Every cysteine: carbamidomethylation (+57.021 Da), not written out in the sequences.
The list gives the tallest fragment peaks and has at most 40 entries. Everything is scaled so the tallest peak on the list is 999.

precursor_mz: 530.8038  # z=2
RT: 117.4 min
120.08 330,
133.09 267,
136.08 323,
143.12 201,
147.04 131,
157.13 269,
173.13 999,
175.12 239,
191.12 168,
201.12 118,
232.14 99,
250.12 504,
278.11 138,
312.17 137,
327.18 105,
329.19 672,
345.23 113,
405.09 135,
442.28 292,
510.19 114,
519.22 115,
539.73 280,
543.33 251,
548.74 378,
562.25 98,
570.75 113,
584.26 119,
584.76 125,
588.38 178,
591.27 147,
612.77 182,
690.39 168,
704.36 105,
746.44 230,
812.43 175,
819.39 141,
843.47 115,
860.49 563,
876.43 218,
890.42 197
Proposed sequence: SINSALQLSK (good, 90%)
Modified residues: none
Precursor mass error: +0.6 ppm
Bond coverage: 3 of 9
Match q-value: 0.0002
Protein: Ribonucleoside-diphosphate reductase subunit alpha (nrdE, P9WH75)
Position in protein: 204-213
Protein's organism: Mycobacterium tuberculosis
Order not shown by the fragments: S1-I2, S4-A5, L6-K10
Marked peaks:
588.38: y5
746.44: y7
860.49: y8
201.12: b2
843.47: y8-NH3
173.13: a2
Likely interfering peptide: AIDAM[Oxidation]TPIGR, 2+, precursor 530.78. Ions: y1 175.12, y2 232.14, y3 345.23, y4 442.28, y5 543.33, y8 876.43

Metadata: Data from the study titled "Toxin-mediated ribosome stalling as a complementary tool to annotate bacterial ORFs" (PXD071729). Source species: Mycobacterium tuberculosis H37Rv. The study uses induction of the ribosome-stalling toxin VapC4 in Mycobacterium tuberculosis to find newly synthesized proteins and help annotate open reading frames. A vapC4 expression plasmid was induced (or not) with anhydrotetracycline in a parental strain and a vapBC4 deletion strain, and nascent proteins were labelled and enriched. Proteolysis was carried out with trypsin. Instrument = Orbitrap Eclipse.